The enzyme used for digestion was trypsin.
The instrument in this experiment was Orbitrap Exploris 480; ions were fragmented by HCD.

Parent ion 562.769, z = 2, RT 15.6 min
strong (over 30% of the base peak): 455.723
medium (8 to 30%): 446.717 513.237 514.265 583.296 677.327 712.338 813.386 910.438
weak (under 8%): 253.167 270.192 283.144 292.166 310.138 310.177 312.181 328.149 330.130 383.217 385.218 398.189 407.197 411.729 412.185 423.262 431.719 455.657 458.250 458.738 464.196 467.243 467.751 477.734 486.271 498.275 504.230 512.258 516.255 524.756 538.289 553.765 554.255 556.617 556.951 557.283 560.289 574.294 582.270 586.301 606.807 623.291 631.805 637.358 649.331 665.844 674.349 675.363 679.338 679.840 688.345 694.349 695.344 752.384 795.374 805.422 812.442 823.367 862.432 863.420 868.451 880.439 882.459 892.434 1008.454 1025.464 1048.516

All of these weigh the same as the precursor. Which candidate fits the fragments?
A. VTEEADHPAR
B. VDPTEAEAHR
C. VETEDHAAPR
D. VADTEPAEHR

B

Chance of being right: 99%
Ion assignments: 312.18 (y(2) +HR); 383.22 (y(3) +A); 512.26 (y(4) +E); 583.30 (y(5) +A); 712.34 (y(6) +E); 813.39 (y(7) +T); 407.20 (y(7)(2+)); 910.44 (y(8) +P); 455.72 (y(8)(2+)); 1025.46 (y(9) +D); 513.24 (y(9)(2+)); 283.14 (y(5)-18(2+)); 795.37 (y(7)-18); 398.19 (y(7)-18(2+)); 892.43 (y(8)-18); 446.72 (y(8)-18(2+)); 504.23 (y(9)-18(2+)); 553.77 (prec-18(2+)); 554.26 (prec-17(2+)); 310.14 (int PTE-18); 328.15 (int PTE); 330.13 (int EAE)